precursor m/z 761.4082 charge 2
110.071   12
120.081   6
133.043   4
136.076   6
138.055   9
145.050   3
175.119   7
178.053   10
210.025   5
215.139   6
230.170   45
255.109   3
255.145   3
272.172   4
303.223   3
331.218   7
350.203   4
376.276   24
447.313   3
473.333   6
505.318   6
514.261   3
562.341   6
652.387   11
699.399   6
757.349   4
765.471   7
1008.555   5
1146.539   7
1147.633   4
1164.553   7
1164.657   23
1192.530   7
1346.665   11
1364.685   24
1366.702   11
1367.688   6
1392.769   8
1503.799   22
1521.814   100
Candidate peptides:
#1 ELDRNELFEK[+229.1629], probability 99%
Modified residues: a TMT 6/10/11-plex tag on K10 | Elemental formula: C64[13C]4H109N16[15N]O22 | Calculated monoisotopic mass: 1520.8038 Da | Precursor mass error: -1.3 ppm | Explained intensity: 58% | Observed mass: 1520.802 Da | Stretches of unproven order: L2-D3, N5-E6
Labelled peaks: y1+ +K[+229.1629] (376.276); y2+ +E (505.318); y3+ +F (652.387); y4+ +L (765.471); y6+ +NE (1008.555); y7+ +R (1164.657); y9+ +LD (1392.769); b4+ (514.261); b6+ +NE (757.349); b9+ +LFE (1146.539); y7-NH3+ (1147.633); a2+ (215.139); precursor+ (1521.814); imm(F) (120.081); whole tag (230.170)

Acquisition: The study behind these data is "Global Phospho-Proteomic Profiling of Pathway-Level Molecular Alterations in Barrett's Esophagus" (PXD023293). organism=Homo sapiens. Experimental condition: material: esophageal biopsy; multiplexed: Barrett's esophagus, paired adjacent normal and non-Barrett's control biopsies. Proteins were cut into peptides with trypsin. MS instrument: Q Exactive HF-X. Fragment peaks have been charge-reduced to 1+ wherever their charge could be determined.